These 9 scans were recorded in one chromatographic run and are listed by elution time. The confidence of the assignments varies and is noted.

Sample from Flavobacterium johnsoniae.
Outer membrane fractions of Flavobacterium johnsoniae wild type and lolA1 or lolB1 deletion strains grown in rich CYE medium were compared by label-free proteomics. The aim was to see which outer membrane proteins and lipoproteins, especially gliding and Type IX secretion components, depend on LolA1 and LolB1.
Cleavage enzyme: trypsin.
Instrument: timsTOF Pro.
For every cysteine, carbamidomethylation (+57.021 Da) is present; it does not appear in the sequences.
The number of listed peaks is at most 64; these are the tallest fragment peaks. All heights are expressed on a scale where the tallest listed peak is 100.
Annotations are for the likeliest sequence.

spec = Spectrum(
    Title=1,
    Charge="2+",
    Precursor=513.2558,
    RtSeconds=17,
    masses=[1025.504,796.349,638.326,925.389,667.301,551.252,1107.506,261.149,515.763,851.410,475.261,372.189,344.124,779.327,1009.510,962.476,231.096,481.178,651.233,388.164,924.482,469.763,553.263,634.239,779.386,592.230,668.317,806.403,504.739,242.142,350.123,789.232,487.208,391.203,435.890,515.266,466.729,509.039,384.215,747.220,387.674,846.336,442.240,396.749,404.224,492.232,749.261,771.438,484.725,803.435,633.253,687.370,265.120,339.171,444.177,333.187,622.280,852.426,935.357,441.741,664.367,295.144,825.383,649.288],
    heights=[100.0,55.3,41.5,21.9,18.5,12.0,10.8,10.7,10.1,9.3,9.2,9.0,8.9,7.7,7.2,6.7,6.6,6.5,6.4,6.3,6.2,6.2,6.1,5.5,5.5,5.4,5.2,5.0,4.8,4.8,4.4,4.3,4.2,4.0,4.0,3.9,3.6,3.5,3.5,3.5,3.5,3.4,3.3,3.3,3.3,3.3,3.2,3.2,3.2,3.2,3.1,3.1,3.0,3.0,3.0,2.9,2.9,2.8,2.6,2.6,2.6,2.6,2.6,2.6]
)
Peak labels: y3 (333.187), y4 (404.224), y5 (475.261), precursor-NH3^2 (504.739), b6 (622.280), y6 (638.326), precursor (1025.504)
Possible identities:
  SGDKYAASAR (highly likely)
Probably mixed in: TEENYENK/2 at m/z 513.72, with b2 (231.096), y4 (553.263), y5 (667.301), y6 (796.349), y7 (925.389)

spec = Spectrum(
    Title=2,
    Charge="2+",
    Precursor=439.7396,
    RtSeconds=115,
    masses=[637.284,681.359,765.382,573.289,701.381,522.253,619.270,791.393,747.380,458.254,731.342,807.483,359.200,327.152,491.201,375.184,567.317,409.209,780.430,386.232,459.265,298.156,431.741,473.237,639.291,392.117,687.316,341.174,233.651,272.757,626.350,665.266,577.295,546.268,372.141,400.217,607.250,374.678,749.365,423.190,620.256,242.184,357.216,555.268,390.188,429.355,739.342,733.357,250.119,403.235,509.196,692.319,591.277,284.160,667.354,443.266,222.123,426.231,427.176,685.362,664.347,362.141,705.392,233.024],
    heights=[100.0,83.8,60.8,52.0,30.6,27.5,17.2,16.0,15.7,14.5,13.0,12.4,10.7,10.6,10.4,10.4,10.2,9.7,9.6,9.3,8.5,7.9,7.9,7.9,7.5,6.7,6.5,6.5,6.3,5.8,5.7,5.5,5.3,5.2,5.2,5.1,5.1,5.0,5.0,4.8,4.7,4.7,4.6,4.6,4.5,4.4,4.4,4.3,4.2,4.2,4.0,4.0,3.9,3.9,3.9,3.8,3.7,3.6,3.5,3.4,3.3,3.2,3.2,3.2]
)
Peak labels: b2 (242.184), b3 (357.216), y6-NH3^2 (374.678), y3 (423.190), y4 (522.253), y5-CH4SO (573.289), y5-H2O (619.270), y5-NH3 (620.256), y5 (637.284), y6-CH4SO (701.381), y6-H2O (747.380), y6 (765.382)
Possible identities:
  LKDVM(ox)EK (highly likely)

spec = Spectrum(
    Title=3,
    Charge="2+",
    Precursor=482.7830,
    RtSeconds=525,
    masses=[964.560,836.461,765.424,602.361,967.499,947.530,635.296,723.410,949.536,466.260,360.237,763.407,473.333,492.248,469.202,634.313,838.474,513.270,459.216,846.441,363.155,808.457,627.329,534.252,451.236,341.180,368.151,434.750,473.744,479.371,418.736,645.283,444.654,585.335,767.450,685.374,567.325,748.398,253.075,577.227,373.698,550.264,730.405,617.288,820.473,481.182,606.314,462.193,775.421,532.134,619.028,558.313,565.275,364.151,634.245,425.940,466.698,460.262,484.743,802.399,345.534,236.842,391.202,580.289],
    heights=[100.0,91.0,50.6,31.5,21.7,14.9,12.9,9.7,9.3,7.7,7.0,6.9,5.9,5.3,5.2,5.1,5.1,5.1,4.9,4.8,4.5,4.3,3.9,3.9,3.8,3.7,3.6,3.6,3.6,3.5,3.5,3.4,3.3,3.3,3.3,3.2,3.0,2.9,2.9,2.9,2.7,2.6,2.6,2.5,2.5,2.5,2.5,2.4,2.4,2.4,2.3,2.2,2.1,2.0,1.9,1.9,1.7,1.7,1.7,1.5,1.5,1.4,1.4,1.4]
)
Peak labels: y3 (360.237), AYE internal (364.151), y7^2 (418.736), b4 (492.248), y5-NH3 (585.335), y5 (602.361), y6-NH3 (748.398), y6 (765.424), y7 (836.461), precursor (964.560)
Possible identities:
  KAYELGKR (almost certain)

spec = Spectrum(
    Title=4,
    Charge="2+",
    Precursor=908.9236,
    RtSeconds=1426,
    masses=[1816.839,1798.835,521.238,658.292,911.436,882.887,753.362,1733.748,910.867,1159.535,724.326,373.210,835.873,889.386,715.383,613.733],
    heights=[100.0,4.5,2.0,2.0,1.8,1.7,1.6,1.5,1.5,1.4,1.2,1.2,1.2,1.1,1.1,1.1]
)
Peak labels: y3 (373.210), b5 (521.238), b6 (658.292), b14^2 (835.873), y9 (1159.535), precursor (1816.839)
Possible identities:
  GKGYDHCWVLNNPEK (highly likely)

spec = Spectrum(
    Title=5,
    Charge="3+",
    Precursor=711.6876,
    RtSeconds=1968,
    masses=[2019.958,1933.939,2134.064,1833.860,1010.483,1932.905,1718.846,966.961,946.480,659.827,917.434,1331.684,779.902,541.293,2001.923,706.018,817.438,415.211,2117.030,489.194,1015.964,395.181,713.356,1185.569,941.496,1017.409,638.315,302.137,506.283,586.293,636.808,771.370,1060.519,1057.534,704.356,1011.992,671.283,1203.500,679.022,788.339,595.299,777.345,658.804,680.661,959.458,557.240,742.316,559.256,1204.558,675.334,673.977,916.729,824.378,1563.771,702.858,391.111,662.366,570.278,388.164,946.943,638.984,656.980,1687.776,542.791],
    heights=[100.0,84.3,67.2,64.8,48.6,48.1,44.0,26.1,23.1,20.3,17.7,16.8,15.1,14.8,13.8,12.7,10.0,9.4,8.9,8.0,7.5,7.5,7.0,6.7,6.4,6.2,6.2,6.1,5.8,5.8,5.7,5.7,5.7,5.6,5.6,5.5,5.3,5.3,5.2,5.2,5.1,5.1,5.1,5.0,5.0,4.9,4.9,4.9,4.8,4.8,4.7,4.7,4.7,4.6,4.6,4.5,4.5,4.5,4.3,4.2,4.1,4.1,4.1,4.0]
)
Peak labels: SVD internal (302.137), CNL internal (388.164), AHW internal (395.181), b4 (415.211), y4 (541.293), b5-H2O (557.240), b11^2 (658.804), b6-H2O (671.283), y5 (704.356), precursor-NH3^3 (706.018), y12^2 (779.902), y6 (817.438), y14^2 (917.434), y7 (946.480), y15^2 (966.961), y16^2 (1010.483), y9-H2O (1185.569), y10 (1331.684), y13 (1718.846), y14 (1833.860), y15 (1932.905), y16-H2O (2001.923), y16 (2019.958)
Possible identities:
  LSVDCNLKEQELYAHWK (almost certain)

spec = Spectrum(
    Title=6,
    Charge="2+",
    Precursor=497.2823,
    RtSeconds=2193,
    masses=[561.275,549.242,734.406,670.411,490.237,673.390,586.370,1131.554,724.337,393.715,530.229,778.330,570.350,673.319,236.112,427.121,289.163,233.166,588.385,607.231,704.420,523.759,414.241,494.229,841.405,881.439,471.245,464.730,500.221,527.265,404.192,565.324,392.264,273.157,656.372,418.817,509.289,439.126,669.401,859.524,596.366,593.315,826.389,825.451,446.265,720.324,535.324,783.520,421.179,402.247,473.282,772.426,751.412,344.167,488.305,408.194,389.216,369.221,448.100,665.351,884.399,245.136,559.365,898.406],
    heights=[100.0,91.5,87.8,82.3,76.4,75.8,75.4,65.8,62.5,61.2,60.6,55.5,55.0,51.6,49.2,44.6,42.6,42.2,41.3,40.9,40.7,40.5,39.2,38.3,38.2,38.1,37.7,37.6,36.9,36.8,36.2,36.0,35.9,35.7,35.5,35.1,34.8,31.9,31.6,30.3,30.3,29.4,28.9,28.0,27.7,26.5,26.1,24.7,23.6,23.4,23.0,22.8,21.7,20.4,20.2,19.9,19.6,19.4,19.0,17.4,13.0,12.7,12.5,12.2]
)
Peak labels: a2 (233.166), y2 (289.163), y3 (402.247), b3 (408.194), y4 (473.282), y5 (586.370), y6-CH4SO (669.401)
Possible identities:
  FIM(ox)LAINR (highly likely)

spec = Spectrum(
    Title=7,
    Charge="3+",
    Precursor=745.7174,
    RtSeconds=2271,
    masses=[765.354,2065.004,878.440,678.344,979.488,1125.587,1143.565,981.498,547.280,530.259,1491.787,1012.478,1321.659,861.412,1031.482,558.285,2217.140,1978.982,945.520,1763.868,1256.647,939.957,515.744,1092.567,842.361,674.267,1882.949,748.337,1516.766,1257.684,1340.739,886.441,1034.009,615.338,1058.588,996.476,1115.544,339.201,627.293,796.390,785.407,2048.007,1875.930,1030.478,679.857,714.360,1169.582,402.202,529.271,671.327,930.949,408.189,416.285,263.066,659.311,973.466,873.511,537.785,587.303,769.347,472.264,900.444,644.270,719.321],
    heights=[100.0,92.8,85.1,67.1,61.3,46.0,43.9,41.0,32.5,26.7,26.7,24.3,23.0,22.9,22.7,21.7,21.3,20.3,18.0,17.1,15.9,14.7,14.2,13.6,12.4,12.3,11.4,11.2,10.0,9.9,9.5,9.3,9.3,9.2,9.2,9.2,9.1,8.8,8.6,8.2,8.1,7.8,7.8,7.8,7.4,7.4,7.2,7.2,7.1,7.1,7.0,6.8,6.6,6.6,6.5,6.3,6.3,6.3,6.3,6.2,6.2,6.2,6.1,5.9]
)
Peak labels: b4-H2O (339.201), y4-NH3 (402.202), b12^2 (515.744), y5-NH3 (530.259), y10-H2O^2 (537.785), y5 (547.280), y7-NH3 (748.337), y7 (765.354), y8-NH3 (861.412), y8 (878.440), b19-NH3^2 (900.444), y19-H2O^2 (930.949), y19^2 (939.957), y9 (979.488), b12-H2O (1012.478), b12 (1030.478), y10 (1092.567), b13 (1143.565), b14 (1256.647), y18 (1763.868), y21-NH3 (2048.007), y21 (2065.004)
Possible identities:
  GISVDGDKGGGSILTLSMQGTNK (almost certain)

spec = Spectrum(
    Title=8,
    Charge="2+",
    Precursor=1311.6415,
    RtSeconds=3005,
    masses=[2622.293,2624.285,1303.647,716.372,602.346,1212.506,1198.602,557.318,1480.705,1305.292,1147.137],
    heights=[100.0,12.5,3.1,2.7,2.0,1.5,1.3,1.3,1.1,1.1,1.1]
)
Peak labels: b6 (716.372), y12 (1480.705), precursor (2622.293)
Possible identities:
  QVFQVNPNSQPDLDPYTYLVER (about even)

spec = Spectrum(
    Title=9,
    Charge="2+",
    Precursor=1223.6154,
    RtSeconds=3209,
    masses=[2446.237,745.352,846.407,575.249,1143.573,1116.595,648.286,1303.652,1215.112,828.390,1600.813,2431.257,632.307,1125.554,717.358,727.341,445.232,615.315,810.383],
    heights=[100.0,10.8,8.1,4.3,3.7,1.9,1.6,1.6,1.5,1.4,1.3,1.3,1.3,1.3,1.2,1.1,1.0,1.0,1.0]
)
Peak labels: y7-H2O (828.390), y7 (846.407), b11-H2O (1125.554), b11 (1143.573), precursor-NH3^2 (1215.112), y11 (1303.652), b15 (1600.813)
Possible identities:
  DLNVDLVDSTAEVTKIM(ox)NAEPR (about even)